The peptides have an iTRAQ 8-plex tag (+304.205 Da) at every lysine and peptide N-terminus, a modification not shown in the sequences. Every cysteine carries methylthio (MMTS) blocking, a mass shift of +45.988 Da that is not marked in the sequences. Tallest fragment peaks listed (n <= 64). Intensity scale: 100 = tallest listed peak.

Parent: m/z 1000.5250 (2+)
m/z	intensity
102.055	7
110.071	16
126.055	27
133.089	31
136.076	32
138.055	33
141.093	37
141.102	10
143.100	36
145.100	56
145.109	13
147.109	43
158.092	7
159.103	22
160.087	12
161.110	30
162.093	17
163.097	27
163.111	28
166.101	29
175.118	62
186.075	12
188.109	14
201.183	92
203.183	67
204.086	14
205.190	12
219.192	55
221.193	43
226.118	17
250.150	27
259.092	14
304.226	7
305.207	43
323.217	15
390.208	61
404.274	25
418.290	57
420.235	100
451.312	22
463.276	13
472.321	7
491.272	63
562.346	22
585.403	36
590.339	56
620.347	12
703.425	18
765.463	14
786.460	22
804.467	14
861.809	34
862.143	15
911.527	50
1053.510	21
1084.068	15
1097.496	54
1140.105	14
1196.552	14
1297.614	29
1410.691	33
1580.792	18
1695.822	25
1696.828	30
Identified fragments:
* 175.118 = y1 +R
* 390.208 = y3 +SQ
* 1097.496 = y9
* 1196.552 = y10 +V
* 1297.614 = y11 +T
* 1410.691 = y12 +I
* 1580.792 = y14 +AV
* 420.235 = b1 +D
* 491.272 = b2 +A
* 590.339 = b3 +V
* 703.425 = b4 +I
* 804.467 = b5 +T
* 158.092 = y1-NH3
* 786.460 = b5-H2O
* 463.276 = a2
* 562.346 = a3
* 136.076 = immonium Y
Top candidate: DAVITVPAYFNDSQR
P(correct): 99%
Other contenders: n/a
PTMs: only the fixed ones
Calculated mass: 1999.0318 Da
Mass error: +1.8 ppm
Intensity explained: 32%
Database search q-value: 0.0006
Measured neutral mass: 1999.035 Da
Order not fixed by the main ion series: P7-D12, S13-Q14

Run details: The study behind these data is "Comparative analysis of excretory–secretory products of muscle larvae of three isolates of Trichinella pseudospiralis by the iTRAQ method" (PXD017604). Species of origin: Trichinella pseudospiralis. ES proteins digested enzymatically, labelled with iTRAQ (113/117 USA, 114/118 AUS, 115/119 RUS), pooled and fractionated; LC-MS/MS on Q Exactive. Sample conditions: material: excretory-secretory products of muscle larvae; time: muscle larva stage; isolates mixed: USA, Australia, Russia (2 channels each). Digestion was done with trypsin. Instrument | Q Exactive.